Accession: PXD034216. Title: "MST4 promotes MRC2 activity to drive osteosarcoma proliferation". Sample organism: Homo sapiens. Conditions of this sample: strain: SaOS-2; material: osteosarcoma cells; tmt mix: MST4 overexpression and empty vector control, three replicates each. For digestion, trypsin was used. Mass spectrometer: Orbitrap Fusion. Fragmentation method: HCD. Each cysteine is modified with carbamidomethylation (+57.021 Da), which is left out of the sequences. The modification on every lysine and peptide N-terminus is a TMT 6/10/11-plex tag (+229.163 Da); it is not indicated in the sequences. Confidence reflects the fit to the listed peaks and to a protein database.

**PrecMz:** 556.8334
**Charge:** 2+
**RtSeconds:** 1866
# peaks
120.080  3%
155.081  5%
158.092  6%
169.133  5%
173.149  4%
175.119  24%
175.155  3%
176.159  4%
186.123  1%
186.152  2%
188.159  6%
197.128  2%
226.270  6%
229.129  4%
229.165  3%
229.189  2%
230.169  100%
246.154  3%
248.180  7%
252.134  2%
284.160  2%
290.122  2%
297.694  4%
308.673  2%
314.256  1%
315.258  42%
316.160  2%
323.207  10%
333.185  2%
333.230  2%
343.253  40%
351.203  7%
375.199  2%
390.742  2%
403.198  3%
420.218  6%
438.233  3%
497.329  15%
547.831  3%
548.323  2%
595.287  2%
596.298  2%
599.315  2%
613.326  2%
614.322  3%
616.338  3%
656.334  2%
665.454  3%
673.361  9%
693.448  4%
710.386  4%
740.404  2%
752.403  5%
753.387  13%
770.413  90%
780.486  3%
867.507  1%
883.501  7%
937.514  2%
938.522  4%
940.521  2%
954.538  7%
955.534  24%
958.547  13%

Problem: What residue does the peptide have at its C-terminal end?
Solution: R (arginine).

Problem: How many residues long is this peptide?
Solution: A total of 9 residues.

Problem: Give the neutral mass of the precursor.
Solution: 1111.652 Da, found by subtracting 1.00728 from the m/z and multiplying the difference by 2.

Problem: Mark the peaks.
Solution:
* 230.169 = whole tag
* 770.413 = y8
* 315.258 = a1
* 343.253 = b1
* 175.119 = y1
* 497.329 = b3
* 753.387 = y8-17
* 673.361 = y7
* 351.203 = internal-PGPV
* 158.092 = y1-17
* 420.218 = y4
* 155.081 = internal-PG
* 752.403 = y8-18
* 169.133 = internal-PV-28
* 693.448 = b5
* 229.129 = y2-17
* 616.338 = y6
* 438.233 = internal-PGPVS
* 246.154 = y2
* 780.486 = b6
* 547.831 = precursor-18^2+
* 665.454 = a5
* 316.160 = y3-17
* 252.134 = internal-PGP
* 308.673 = y6^2+
* 656.334 = y7-17
* 284.160 = internal-PVS
* 333.185 = y3
* 548.323 = precursor-17^2+
* 197.128 = internal-PV
* 599.315 = y6-17
* 867.507 = b7

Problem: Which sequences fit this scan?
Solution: LPGPVSSAR 99%

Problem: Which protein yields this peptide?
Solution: UPF0488 protein C8orf33 (C8orf33, Q9H7E9), residues 28 to 36.

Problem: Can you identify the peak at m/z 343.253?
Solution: Assignment for m/z 343.253: b1, i.e. the first residue (L), charge 1+.

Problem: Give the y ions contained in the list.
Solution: y1, y2, y3, y4, y6, y7 and y8.